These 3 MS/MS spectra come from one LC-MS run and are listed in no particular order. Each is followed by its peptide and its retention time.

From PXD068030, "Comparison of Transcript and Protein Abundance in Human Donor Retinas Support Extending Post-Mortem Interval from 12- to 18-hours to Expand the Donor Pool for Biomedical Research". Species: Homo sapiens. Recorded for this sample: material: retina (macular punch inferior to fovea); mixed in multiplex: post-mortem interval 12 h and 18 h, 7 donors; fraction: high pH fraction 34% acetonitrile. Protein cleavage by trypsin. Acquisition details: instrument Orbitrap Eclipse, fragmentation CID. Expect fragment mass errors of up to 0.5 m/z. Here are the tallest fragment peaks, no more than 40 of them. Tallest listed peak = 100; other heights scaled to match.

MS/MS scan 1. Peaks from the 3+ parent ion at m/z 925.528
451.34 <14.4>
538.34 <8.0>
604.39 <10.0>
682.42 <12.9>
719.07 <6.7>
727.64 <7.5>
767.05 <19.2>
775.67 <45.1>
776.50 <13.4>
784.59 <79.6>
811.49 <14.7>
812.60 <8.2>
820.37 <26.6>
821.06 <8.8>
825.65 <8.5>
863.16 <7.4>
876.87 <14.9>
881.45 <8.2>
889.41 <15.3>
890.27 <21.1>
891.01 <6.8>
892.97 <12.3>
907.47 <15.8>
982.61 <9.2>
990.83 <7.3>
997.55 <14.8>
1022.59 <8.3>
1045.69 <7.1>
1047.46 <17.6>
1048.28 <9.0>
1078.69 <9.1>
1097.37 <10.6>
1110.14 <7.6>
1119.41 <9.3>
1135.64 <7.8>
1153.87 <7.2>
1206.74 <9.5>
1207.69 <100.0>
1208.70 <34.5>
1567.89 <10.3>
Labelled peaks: y1 = 451.34 | y2 = 538.34 | y4 = 682.42 | y5 = 811.49 | y7 = 997.55 | y9 = 1207.69 | y9++ = 604.39 | y10++ = 820.37 | y11++ = 876.87 | y13++ = 990.83 | y15++ = 1097.37 | b9 = 1022.59 | b10 = 1135.64 | b11 = 1567.89 | b11++ = 784.59 | b13++ = 889.41 | b15++ = 982.61 | b18++ = 1119.41 | b11-H2O++ = 775.67 | b18-H2O++ = 1110.14 | a8 = 881.45 | b16++ or y14++ = 1047.46 | y5 13C = 812.60 | y9 13C = 1208.70
Peptide call: SYSMIVNNLLK[TMTpro]PISVEGSSK[TMTpro]
Confidence: 99%
RT (min): 81.7

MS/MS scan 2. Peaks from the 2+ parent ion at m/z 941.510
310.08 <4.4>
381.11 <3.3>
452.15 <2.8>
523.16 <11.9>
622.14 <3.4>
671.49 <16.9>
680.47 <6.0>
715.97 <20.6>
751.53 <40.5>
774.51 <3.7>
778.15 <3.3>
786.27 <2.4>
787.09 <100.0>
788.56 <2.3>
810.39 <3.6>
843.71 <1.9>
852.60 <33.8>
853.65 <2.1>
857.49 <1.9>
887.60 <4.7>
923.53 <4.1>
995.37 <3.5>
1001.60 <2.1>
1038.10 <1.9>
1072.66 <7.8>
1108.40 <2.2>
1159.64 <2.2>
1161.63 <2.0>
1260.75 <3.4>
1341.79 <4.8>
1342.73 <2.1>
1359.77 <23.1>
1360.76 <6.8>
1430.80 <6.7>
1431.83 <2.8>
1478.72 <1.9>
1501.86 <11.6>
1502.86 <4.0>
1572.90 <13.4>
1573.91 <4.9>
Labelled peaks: y2 = 310.08 | y3 = 381.11 | y4 = 452.15 | y5 = 523.16 | y6 = 622.14 | y8 = 810.39 | y10 = 995.37 | y11 = 1108.40 | y15 = 1478.72 | b5 = 774.51 | b6 = 887.60 | b7 = 1001.60 | b8 = 1072.66 | b9 = 1159.64 | b10 = 1260.75 | b11 = 1359.77 | b12 = 1430.80 | b13 = 1501.86 | b14 = 1572.90 | b11-H2O = 1341.79 | b11 13C = 1360.76 | b12 13C = 1431.83 | b13 13C = 1502.86 | b14 13C = 1573.91
Peptide call: [TMTpro]-VLGSILNASTVAAAMC[Carbamidomethyl]
Confidence: 99%
RT (min): 104.6

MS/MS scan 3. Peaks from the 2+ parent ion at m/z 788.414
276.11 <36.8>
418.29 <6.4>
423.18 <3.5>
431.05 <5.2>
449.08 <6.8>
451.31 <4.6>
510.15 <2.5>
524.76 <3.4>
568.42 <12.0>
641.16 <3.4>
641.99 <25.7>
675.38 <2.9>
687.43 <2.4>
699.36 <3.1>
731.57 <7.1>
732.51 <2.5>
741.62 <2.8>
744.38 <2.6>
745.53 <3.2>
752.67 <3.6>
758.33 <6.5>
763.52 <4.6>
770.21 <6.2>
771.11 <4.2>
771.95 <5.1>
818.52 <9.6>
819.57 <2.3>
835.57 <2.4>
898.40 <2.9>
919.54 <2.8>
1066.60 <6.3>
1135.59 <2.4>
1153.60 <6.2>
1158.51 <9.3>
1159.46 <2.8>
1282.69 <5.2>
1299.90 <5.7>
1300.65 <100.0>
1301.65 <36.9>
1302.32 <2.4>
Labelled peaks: y2 = 276.11 | y3 = 423.18 | y4 = 510.15 | y6 = 758.33 | y10 = 1158.51 | b1 = 418.29 | b5 = 818.52 | b6 = 919.54 | b7 = 1066.60 | b8 = 1153.60 | b9 = 1300.65 | b8-H2O = 1135.59 | b9-H2O = 1282.69 | b5 13C = 819.57 | y10 13C = 1159.46 | b9 13C = 1301.65
Peptide call: [TMTpro]-LPVGFTFSFPC[Carbamidomethyl]
Confidence: 99%
RT (min): 110.2